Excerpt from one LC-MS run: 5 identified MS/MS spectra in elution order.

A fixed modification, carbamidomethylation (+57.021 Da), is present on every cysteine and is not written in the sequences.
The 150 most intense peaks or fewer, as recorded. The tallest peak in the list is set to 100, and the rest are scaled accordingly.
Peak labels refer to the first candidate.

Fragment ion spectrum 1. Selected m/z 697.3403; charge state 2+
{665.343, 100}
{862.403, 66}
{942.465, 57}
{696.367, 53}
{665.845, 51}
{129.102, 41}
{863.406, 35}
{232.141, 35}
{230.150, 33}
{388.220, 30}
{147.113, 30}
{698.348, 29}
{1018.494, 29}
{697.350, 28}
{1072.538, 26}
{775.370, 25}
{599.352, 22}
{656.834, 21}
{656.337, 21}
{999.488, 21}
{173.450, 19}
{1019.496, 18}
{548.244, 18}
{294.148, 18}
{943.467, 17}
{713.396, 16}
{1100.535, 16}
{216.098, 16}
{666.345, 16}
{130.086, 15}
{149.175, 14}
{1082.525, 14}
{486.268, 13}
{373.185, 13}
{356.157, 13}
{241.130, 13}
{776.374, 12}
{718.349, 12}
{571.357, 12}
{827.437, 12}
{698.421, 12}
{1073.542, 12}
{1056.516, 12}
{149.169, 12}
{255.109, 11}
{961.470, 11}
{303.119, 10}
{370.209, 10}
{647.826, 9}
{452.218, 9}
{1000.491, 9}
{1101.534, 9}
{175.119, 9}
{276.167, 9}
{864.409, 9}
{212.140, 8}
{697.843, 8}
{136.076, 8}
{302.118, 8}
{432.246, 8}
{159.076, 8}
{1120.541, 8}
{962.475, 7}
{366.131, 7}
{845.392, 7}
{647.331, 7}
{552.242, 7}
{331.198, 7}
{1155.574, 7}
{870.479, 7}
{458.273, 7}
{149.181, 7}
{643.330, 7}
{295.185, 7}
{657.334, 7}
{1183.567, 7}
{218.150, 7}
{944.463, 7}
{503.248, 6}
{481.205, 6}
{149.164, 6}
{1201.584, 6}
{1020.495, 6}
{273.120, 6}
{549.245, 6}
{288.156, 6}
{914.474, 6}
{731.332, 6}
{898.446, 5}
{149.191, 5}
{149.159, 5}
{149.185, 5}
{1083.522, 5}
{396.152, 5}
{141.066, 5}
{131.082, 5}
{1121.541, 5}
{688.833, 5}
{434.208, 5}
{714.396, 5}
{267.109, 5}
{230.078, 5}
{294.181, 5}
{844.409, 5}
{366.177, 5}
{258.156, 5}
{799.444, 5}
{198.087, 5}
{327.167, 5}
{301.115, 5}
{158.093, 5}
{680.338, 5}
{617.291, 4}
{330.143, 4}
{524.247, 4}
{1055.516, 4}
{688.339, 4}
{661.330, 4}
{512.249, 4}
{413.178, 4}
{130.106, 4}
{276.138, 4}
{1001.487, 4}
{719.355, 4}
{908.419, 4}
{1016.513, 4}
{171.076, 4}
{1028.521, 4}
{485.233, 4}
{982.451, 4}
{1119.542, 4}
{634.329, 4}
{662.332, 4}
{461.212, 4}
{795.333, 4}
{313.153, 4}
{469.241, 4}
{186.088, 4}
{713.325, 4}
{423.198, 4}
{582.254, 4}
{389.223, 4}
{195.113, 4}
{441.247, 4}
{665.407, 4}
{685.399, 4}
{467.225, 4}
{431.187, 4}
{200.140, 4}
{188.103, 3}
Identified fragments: y1 +K = 147.113 | y2 +M(ox) = 294.148 | y4 +GT = 452.218 | y7 +NND = 795.333 | y8 +L = 908.419 | b2 +TR = 258.156 | b3 +D = 373.185 | b4 +I = 486.268 | b5 +L = 599.352 | b6 +N = 713.396 | b7 +N = 827.437 | b8 +D = 942.465 | b9 +G = 999.488 | b10 +T = 1100.535 | y1-H2O = 129.102 | y1-NH3 = 130.086 | y2-CH4SO = 230.150 | y2-H2O = 276.138 | y3-CH4SO = 331.198 | y4-CH4SO = 388.220 | y4-H2O = 434.208 | y5-CH4SO = 503.248 | b2-NH3 = 241.130 | b3-NH3 = 356.157 | b4-NH3 = 469.241 | b10-H2O = 1082.525 | b11-CH4SO = 1183.567 | a4 = 458.273 | a5 = 571.357 | a6 = 685.399 | a7 = 799.444 | a8 = 914.474 | a10 = 1072.538 | p-CH4SO++ = 665.343 | p-H2O++ = 688.339 | p-NH3++ = 688.833 | y1-H2O isotope = 130.106 | y4-CH4SO isotope = 389.223 | p-CH4SO++ isotope = 665.845 | p-CH4SO++ 2nd isotope = 666.345 | b6 isotope = 714.396 | b8 isotope = 943.467 | b8 2nd isotope = 944.463 | b9 isotope = 1000.491 | b9 2nd isotope = 1001.487 | a10 isotope = 1073.542 | b10-H2O isotope = 1083.522 | b10 isotope = 1101.534
Assignment: TRDILNNDGTM(ox)K (very strong, 99%)
Monoisotopic mass: 1392.6667 Da | Precursor mass error: -0.5 ppm | Matched intensity: 44%
Likely also present: GTNTGVSGGISNDGR/2 at m/z 696.33, with b2 = 159.076 | y1 = 175.119 | y2 = 232.141 | b3 = 273.120 | b5 = 431.187 | y4 = 461.212 | y5 = 548.244 | b7 = 617.291 | y6 = 661.330 | y7 = 718.349 | b9 = 731.332 | y8 = 775.370 | y9 = 862.403 | y10 = 961.470 | y11 = 1018.494 | y12 = 1119.542

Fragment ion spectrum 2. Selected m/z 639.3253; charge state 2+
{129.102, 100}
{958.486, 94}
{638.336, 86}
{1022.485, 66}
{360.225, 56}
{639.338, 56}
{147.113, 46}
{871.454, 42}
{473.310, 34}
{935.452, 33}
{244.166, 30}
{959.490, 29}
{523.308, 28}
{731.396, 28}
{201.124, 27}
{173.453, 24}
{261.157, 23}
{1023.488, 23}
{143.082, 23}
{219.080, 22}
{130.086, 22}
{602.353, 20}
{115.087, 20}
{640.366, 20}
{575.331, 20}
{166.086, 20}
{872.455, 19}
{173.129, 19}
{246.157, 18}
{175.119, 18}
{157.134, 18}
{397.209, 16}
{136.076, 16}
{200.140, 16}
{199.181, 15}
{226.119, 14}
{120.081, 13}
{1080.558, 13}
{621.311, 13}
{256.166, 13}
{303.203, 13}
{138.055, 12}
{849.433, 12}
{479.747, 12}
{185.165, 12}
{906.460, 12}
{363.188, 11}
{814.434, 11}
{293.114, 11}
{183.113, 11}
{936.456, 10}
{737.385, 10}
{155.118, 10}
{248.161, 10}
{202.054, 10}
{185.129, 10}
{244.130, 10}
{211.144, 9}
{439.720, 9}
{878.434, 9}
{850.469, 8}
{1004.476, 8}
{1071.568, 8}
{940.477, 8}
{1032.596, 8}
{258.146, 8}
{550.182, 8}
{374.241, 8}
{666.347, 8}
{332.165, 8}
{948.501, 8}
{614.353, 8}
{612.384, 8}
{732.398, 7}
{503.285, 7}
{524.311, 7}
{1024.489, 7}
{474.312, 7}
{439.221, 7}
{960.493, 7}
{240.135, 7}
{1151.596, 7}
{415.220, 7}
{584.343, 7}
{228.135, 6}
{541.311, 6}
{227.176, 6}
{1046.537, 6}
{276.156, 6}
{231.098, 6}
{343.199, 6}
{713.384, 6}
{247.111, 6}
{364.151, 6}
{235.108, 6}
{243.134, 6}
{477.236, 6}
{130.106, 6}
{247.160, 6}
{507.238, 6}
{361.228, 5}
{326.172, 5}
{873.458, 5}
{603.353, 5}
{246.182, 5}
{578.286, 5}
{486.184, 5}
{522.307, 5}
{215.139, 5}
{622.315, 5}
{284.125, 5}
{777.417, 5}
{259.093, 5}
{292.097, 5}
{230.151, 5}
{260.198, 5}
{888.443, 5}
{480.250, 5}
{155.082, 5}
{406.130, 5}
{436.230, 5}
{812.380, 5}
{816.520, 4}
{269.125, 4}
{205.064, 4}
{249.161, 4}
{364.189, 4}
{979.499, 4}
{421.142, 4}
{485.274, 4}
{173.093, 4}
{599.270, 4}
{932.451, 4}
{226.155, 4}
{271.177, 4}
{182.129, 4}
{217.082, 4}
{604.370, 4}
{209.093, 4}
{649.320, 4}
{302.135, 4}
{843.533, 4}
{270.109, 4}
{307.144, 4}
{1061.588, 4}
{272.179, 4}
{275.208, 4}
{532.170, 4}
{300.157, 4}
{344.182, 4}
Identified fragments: y1 +K = 147.113 | y2 +V = 246.182 | y3 +G = 303.203 | y4 +G = 360.225 | y5 +I = 473.310 | y6 +E = 602.353 | y7 +E = 731.396 | y8 +M(ox) = 878.434 | y8++ = 439.720 | y9 +G = 935.452 | y10 +S = 1022.485 | b2 +AA = 143.082 | b3 +I = 256.166 | b4 +S = 343.199 | y1-H2O = 129.102 | y1-NH3 = 130.086 | y6-H2O = 584.343 | y7-H2O = 713.384 | y8-CH4SO = 814.434 | y9-CH4SO = 871.454 | y10-CH4SO = 958.486 | y10-H2O = 1004.476 | y11-CH4SO = 1071.568 | a2 = 115.087 | internal-IGG = 228.135 | internal-ISG-H2O = 240.135 | internal-ISG = 258.146 | internal-SGM(ox) = 292.097 | internal-EIG = 300.157 | internal-M(ox)EE = 406.130 | internal-SGM(ox)E = 421.142 | y1-H2O isotope = 130.106 | y4 isotope = 361.228 | y5 isotope = 474.312 | y6 isotope = 603.353 | y7 isotope = 732.398 | y9-CH4SO isotope = 872.455 | y9-CH4SO 2nd isotope = 873.458 | y9 isotope = 936.456 | y10-CH4SO isotope = 959.490 | y10-CH4SO 2nd isotope = 960.493 | y10 isotope = 1023.488 | y10 2nd isotope = 1024.489
Assignment: AAISGM(ox)EEIGGVK (very strong, 99%)
Monoisotopic mass: 1276.6333 Da | Precursor mass error: +2.1 ppm | Matched intensity: 44%

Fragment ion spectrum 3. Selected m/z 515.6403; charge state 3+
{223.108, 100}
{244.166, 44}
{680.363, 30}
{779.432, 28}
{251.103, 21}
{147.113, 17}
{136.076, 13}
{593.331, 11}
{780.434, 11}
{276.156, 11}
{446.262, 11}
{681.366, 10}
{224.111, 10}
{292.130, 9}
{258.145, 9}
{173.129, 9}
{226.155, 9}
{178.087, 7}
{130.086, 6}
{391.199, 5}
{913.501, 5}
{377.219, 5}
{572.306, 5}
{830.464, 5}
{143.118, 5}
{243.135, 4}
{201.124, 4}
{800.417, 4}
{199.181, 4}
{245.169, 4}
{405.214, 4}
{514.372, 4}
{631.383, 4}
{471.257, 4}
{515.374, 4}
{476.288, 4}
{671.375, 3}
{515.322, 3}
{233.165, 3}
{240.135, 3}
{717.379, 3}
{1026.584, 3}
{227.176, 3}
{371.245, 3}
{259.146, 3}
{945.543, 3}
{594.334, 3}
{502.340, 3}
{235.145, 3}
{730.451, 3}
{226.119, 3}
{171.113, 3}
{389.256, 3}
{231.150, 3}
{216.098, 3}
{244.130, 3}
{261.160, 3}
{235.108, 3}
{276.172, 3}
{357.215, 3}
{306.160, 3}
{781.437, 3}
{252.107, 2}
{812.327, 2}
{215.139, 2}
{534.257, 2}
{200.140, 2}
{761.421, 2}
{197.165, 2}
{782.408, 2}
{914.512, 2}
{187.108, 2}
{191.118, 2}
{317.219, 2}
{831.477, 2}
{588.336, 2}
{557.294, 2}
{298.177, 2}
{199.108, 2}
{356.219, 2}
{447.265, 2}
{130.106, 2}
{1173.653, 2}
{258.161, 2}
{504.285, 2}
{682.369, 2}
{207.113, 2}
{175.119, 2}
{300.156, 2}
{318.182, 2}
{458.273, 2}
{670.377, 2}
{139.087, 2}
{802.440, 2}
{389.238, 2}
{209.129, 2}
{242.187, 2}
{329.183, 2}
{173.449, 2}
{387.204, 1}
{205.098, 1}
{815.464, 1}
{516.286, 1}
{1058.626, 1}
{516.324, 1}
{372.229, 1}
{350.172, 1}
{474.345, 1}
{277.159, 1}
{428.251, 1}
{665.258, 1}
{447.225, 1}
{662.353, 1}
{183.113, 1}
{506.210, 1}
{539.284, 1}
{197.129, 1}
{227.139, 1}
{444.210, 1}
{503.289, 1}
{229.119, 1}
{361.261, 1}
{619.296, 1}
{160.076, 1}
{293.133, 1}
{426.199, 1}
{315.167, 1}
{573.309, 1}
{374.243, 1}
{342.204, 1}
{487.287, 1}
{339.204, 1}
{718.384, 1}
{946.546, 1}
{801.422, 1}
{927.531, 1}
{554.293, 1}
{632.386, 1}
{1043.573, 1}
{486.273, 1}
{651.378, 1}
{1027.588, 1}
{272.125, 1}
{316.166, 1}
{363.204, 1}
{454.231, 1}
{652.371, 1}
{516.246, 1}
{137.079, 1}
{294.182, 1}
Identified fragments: y1 +K = 147.113 | y2 +P = 244.166 | y4 +KD = 487.287 | y7 +TNI = 815.464 | y9 +EV = 1043.573 | b2 +KF = 276.172 | b3 +I = 389.256 | b4 +I = 502.340 | b5 +E = 631.383 | b6 +V = 730.451 | b8 +TN = 945.543 | b9 +I = 1058.626 | b11++ +KD = 651.378 | y1-NH3 = 130.086 | y2-H2O = 226.155 | y2-NH3 = 227.139 | y4-H2O++ = 235.145 | b2-H2O = 258.161 | b3-H2O = 371.245 | b3-NH3 = 372.229 | b6-NH3++ = 357.215 | b8-H2O = 927.531 | a3 = 361.261 | a4 = 474.345 | y2 isotope = 245.169 | b5 isotope = 632.386 | b8 isotope = 946.546
Assignment: KFIIEVTNIKDPK (very strong, 99%)
Monoisotopic mass: 1543.8974 Da | Precursor mass error: +1.1 ppm | Matched intensity: 19%
Likely also present: SYVSFGIEK/2 at m/z 515.27, with b2 = 251.103 | y2 = 276.156 | b3 = 350.172 | y3 = 389.238 | y4 = 446.262 | y5 = 593.331 | y6 = 680.363 | y7 = 779.432

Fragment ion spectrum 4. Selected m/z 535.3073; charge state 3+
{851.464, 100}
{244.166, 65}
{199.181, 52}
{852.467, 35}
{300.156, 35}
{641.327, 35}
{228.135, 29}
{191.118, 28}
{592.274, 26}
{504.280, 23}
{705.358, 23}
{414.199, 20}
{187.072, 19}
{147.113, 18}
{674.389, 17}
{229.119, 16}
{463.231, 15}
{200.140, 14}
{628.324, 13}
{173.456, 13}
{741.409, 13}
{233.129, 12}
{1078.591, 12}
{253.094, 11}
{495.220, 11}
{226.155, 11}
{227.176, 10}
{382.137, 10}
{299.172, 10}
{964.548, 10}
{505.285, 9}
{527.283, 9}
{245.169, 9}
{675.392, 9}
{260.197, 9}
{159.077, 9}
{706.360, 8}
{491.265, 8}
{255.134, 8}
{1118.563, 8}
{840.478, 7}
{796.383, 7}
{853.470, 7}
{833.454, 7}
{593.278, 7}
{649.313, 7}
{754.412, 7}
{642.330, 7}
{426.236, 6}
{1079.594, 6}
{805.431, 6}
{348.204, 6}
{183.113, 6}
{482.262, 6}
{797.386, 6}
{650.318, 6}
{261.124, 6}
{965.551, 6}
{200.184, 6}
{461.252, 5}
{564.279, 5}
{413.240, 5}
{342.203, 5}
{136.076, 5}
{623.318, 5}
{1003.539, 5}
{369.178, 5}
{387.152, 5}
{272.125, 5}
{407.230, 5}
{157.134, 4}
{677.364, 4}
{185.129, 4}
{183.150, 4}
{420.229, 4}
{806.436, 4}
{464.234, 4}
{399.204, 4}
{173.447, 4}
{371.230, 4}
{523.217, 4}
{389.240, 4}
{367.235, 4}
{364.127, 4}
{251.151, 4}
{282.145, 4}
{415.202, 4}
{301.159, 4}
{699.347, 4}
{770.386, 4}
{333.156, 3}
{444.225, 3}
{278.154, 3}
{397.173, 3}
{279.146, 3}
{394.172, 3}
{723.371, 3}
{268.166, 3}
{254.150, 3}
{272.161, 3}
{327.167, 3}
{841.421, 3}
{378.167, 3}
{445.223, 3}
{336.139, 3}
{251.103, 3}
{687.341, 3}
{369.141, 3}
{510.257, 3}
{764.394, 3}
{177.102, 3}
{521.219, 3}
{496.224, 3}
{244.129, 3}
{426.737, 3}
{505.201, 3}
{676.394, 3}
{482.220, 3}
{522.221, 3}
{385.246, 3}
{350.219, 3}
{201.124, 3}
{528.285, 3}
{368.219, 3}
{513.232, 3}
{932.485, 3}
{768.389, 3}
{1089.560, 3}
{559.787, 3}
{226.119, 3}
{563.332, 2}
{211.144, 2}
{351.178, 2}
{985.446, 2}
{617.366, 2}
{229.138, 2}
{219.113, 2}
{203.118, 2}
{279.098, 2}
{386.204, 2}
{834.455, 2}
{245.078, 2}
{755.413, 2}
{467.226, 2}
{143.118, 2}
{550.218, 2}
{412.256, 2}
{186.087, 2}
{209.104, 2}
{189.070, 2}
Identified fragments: y1 +K = 147.113 | y2 +L = 260.197 | y3 +E = 389.240 | y5 +HD = 641.327 | y6 +I = 754.412 | y7 +P = 851.464 | y7++ = 426.236 | y8 +I = 964.548 | y9 +N = 1078.591 | b2 +IL = 227.176 | b3 +D = 342.203 | b4 +A = 413.240 | y3-H2O = 371.230 | y5-H2O = 623.318 | y7-H2O = 833.454 | a2 = 199.181 | a4 = 385.246 | internal-ALN = 299.172 | internal-LDA = 300.156 | internal-PIH = 348.204 | internal-HDE-H2O = 364.127 | internal-HDE = 382.137 | internal-ALNI = 412.256 | internal-DALN = 414.199 | internal-PIHD = 463.231 | internal-IHDE = 495.220 | internal-PIHDE = 592.274 | internal-PIHDEL = 705.358 | a2 isotope = 200.184 | internal-LDA isotope = 301.159 | internal-DALN isotope = 415.202 | y7++ isotope = 426.737 | internal-PIHD isotope = 464.234 | internal-IHDE isotope = 496.224 | internal-PIHDE isotope = 593.278 | y5 isotope = 642.330 | internal-PIHDEL isotope = 706.360 | y6 isotope = 755.413 | y7-H2O isotope = 834.455 | y7 isotope = 852.467 | y7 2nd isotope = 853.470 | y8 isotope = 965.551 | y9 isotope = 1079.594
Assignment: ILDALNIPIHDELK (very strong, 99%)
Monoisotopic mass: 1602.8981 Da | Precursor mass error: +1.2 ppm | Matched intensity: 46%
Likely also present: AFNGVDYVIHAAAMK/3 at m/z 536.27, with b2 = 219.113 | y2 = 278.154 | b3 = 333.156 | y4 = 420.229 | y5 = 491.265 | y6 = 628.324 | y7 = 741.409 | y8 = 840.478 | y9 = 1003.539 | y10 = 1118.563

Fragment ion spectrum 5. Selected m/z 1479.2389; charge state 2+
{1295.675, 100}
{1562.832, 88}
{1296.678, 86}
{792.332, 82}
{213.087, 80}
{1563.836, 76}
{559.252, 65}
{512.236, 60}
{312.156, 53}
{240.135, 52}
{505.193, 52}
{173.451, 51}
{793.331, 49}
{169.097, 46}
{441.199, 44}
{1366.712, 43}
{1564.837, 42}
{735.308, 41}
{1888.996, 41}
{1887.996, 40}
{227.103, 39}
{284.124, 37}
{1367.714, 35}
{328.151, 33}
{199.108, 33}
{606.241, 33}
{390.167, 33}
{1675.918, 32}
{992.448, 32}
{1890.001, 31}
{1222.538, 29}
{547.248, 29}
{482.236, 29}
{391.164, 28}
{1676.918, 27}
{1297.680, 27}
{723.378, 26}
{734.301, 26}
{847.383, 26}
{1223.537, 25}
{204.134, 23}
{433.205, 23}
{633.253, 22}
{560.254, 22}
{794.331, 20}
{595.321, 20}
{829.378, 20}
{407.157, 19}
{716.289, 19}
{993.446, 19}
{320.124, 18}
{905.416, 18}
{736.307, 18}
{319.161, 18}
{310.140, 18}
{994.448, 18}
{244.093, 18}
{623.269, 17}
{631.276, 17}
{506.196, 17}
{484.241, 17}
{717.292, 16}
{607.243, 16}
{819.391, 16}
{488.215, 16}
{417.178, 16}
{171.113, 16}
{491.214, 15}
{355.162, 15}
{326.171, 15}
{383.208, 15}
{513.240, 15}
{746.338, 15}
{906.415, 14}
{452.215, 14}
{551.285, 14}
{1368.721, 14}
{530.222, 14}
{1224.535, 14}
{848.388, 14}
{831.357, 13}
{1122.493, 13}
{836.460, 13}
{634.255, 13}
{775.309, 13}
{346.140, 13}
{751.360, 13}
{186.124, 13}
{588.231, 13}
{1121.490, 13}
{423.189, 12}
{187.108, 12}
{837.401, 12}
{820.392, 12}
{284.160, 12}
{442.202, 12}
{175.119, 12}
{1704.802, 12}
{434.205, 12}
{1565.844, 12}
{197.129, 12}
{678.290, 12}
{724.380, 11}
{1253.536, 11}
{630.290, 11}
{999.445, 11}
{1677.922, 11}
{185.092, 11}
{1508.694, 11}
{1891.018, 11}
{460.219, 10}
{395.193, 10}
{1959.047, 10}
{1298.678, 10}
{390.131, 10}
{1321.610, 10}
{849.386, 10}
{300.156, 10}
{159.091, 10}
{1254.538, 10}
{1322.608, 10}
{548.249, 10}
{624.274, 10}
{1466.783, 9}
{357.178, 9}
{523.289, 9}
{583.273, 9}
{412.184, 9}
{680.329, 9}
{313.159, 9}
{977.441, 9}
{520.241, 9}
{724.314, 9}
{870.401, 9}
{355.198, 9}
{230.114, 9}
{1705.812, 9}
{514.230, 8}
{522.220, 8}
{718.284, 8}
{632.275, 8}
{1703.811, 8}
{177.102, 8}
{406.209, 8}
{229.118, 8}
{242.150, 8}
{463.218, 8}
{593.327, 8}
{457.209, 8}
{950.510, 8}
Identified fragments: y1 +R = 175.119 | y4 +GSY = 482.236 | y5 +L = 595.321 | y6 +Q = 723.378 | y7 +I = 836.460 | y8 +N = 950.510 | y11 +PTF = 1295.675 | y12 +A = 1366.712 | y14 +PV = 1562.832 | y15 +L = 1675.918 | y17 +PD = 1887.996 | y18 +A = 1959.047 | b3 +GFD = 320.124 | b4 +P = 417.178 | b5 +A = 488.215 | b6 +A = 559.252 | b9 +PDV = 870.401 | b10 +E = 999.445 | a2 = 177.102 | a5 = 460.219 | internal-PAA = 240.135 | internal-DPA = 284.124 | internal-VEA = 300.156 | internal-PDV = 312.156 | internal-PDL = 326.171 | internal-DPAA = 355.162 | internal-PDVE = 441.199 | internal-PAAPD = 452.215 | internal-PDVEA = 512.236 | internal-PAAPDV = 551.285 | internal-PDLPVA = 593.327 | internal-PDV isotope = 313.159 | internal-PDVE isotope = 442.202 | internal-PDVEA isotope = 513.240 | b6 isotope = 560.254 | y6 isotope = 724.380 | y11 isotope = 1296.678 | y11 2nd isotope = 1297.680 | y11 3rd isotope = 1298.678 | y12 isotope = 1367.714 | y12 2nd isotope = 1368.721 | y14 isotope = 1563.836 | y14 2nd isotope = 1564.837 | y14 3rd isotope = 1565.844 | y15 isotope = 1676.918 | y15 2nd isotope = 1677.922 | y17 isotope = 1888.996 | y17 2nd isotope = 1890.001 | y17 3rd isotope = 1891.018
Assignment: GFDPAAPDVEAPDLPVAPTFNIQLGSYR (very strong, 99%)
Monoisotopic mass: 2956.4607 Da | Precursor mass error: +0.9 ppm | Matched intensity: 43%
Likely also present: TPEYDQLFSGDPVWVTESIGGMNNDGK/2 at m/z 1478.67, with b2 = 199.108 | y2 = 204.134 | y3 = 319.161 | b3 = 328.151 | y4 = 433.205 | b4 = 491.214 | y5 = 547.248 | b5 = 606.241 | y6 = 678.290 | b6 = 734.301 | y7 = 735.308 | y8 = 792.332 | b7 = 847.383 | y9 = 905.416 | y10 = 992.448 | b8 = 994.448 | y11 = 1121.490 | y12 = 1222.538 | b11 = 1253.536 | y13 = 1321.610 | y16 = 1703.811

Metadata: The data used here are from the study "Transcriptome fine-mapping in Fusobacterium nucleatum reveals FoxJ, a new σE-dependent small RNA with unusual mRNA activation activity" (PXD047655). The biological source of the sample is Fusobacterium nucleatum subsp. nucleatum ATCC 23726. Sample details: strain: ATCC 23726; material: cells; genome: NZ_CP028109.1. The digestion used trypsin. MS instrument: Orbitrap Fusion | fragmentation: HCD.